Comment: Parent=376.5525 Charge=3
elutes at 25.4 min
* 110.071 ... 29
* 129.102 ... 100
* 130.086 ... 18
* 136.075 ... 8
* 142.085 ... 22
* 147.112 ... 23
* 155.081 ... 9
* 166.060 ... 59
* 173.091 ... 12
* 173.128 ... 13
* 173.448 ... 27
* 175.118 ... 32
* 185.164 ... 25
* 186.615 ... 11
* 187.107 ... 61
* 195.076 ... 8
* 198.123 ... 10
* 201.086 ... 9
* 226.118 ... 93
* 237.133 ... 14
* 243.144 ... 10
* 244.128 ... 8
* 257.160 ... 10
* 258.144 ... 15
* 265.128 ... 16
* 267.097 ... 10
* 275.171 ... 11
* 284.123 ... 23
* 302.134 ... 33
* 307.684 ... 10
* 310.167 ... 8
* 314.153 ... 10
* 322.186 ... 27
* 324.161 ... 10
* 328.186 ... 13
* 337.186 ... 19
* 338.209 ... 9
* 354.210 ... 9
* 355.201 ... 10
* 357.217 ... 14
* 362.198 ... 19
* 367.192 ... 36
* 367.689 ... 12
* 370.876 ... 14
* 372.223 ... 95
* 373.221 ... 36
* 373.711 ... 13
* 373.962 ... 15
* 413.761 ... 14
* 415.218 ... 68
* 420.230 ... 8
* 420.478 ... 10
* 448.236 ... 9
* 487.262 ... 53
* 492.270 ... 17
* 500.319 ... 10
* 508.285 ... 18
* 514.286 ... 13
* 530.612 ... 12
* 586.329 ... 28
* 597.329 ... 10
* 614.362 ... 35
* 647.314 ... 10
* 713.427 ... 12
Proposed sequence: DK(cm)LVNKPQK (confidence 75%)
Explained peaks:
129.102 → y1-H2O
130.086 → y1-NH3
147.112 → y1
186.615 → y3²⁺
257.160 → y2-H2O
258.144 → y2-NH3
275.171 → y2
284.123 → b2-H2O
302.134 → b2
307.684 → y5²⁺
338.209 → y8³⁺
354.210 → y3-H2O
357.217 → y6²⁺
370.876 → precursor-NH3³⁺
372.223 → y3
413.761 → y7²⁺
415.218 → b3
500.319 → y4
514.286 → b4
597.329 → y5-NH3
614.362 → y5
713.427 → y6

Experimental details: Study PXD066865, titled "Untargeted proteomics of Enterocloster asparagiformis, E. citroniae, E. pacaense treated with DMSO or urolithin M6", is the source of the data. The sample: material: cell lysate; treatment: vehicle (DMSO); time: 4 h. The protein sample was treated with trypsin for digestion. The spectra were recorded on Orbitrap Fusion.